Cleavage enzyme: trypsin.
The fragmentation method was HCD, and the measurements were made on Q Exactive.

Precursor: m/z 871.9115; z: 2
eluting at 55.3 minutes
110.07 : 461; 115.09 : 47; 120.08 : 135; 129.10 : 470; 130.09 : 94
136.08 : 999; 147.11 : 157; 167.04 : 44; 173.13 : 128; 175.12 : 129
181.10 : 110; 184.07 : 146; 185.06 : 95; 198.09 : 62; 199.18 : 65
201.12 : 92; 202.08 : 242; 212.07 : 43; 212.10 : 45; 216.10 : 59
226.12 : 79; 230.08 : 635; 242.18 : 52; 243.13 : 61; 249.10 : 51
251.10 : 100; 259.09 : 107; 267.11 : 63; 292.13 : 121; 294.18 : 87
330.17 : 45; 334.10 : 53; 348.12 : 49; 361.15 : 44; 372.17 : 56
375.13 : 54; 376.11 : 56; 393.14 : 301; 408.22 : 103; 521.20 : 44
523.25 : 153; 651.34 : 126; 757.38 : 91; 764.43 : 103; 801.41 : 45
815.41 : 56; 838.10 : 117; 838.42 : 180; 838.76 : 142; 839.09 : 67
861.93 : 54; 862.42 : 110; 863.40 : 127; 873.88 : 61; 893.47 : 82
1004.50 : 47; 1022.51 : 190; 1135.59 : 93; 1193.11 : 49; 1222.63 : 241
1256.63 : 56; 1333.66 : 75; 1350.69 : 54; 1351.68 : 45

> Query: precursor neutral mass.
That works out to 1741.808 Da: (m/z − 1.00728) × 2.

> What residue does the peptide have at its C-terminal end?
Lysine (K).

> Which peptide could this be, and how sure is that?
  NDYQSIEELKDNFK (confidence 99%)

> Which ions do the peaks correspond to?
147.11 y1 | 294.18 y2 | 408.22 y3 | 523.25 y4 | 651.34 y5 | 764.43 y6 | 893.47 y7 | 1022.51 y8 | 1135.59 y9 | 1222.63 y10 | 1350.69 y11 | 757.38 y12(2+) | 230.08 b2 | 393.14 b3 | 521.20 b4 | 129.10 y1-H2O | 130.09 y1-NH3 | 1004.50 y8-H2O | 1333.66 y11-NH3 | 212.07 b2-H2O | 375.13 b3-H2O | 376.11 b3-NH3 | 202.08 a2 | 863.40 prec-NH3(2+) | 173.13 internal SI-CO | 198.09 internal QS-H2O | 201.12 internal SI | 216.10 internal QS | 242.18 internal LK | 243.13 internal IE | 259.09 internal EE | 292.13 internal YQ | 330.17 internal SIE | 372.17 internal IEE | 120.08 immonium F | 136.08 immonium Y

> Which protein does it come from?
Bromodomain-containing protein 7 (BRD7, Q9NPI1), residues 188 to 201.

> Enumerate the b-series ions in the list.
b2, b3 and b4.

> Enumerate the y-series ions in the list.
y1, y2, y3, y4, y5, y6, y7, y8, y9, y10, y11 and y12.

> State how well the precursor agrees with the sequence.
The error is -4.3 ppm, given a calculated m/z of 871.9152.